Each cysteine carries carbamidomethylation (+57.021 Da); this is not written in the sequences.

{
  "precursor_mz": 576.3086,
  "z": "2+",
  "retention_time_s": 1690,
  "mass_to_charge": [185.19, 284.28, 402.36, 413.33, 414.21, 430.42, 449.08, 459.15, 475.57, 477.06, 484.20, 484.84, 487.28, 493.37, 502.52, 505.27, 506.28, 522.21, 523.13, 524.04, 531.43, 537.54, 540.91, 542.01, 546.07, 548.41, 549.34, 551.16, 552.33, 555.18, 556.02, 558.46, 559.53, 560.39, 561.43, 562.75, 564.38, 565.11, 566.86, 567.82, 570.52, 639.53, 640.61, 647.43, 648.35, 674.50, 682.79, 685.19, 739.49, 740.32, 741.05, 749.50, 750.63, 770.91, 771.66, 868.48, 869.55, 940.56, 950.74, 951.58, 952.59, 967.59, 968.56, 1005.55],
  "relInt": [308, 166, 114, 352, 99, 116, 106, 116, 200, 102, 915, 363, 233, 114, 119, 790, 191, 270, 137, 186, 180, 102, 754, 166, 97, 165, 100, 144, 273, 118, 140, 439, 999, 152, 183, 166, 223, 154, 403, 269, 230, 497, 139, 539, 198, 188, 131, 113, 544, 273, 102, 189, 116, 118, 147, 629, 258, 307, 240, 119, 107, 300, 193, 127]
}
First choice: LAVEYAPNFK 99%
Mods: none; Calculated monoisotopic mass: 1150.6023 Da; Error: +0.3 ppm; Bond coverage: 5 of 9; Neutral mass: 1150.603 Da
Annotated peaks: 484.20 -> y8 2+; 505.27 -> y4; 868.48 -> y7; 739.49 -> y6; 647.43 -> b6; 566.86 -> prec-H2O 2+; 413.33 -> b4; 185.19 -> b2; 967.59 -> y8; 740.32 -> y6 iso1; 869.55 -> y7 iso1; 648.35 -> b6 iso1; 968.56 -> y8 iso1; 506.28 -> y4 iso1; 284.28 -> b3; 548.41 -> a5; 1005.55 -> b9; 414.21 -> b4 iso1

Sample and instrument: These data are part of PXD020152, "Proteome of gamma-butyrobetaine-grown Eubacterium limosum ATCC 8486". The sample originates from Eubacterium limosum. Recorded for this sample: strain: ATCC 8486; genome: CP019962.1; material: cells; treatment: gamma-butyrobetaine as growth substrate; dose: 50 mM; medium: defined anaerobic low salt medium. The proteins had been digested by trypsin. Data were collected on Orbitrap Fusion. Fragment masses are of low resolution, good to about 0.5 m/z.